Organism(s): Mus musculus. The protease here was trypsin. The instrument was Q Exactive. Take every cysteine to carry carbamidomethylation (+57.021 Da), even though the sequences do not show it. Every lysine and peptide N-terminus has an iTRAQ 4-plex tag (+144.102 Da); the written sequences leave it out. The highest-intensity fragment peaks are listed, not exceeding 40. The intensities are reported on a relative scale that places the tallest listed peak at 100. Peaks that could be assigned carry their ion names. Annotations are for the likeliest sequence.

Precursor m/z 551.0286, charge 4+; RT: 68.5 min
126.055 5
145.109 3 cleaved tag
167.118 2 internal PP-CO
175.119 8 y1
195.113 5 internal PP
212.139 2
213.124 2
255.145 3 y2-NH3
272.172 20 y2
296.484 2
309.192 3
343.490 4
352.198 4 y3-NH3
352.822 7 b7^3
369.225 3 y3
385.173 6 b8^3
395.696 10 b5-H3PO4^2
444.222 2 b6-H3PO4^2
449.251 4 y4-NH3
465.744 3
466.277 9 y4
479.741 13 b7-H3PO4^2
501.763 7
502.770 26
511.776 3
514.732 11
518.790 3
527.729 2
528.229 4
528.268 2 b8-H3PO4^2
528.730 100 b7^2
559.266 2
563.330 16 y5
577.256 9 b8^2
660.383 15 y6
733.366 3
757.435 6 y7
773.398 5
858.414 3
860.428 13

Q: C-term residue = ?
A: Arginine [R].

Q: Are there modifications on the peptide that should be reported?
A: Yes. On the peptide: phosphorylation on S3 and phosphorylation on S5.

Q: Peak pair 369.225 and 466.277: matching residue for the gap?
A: The residue matching the gap of 97.052 is proline (P), residue mass 97.053.

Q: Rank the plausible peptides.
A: RRS(ph)PS(ph)PAPPPPPPPPPPR (99%)

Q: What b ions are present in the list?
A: b7 and b8.

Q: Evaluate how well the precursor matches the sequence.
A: m/z (calc) = 551.0280; error = +1.1 ppm.

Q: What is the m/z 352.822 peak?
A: The signal at m/z 352.822 is annotated b7^3: the first 7 residues (RRSPSPA), charge 3+.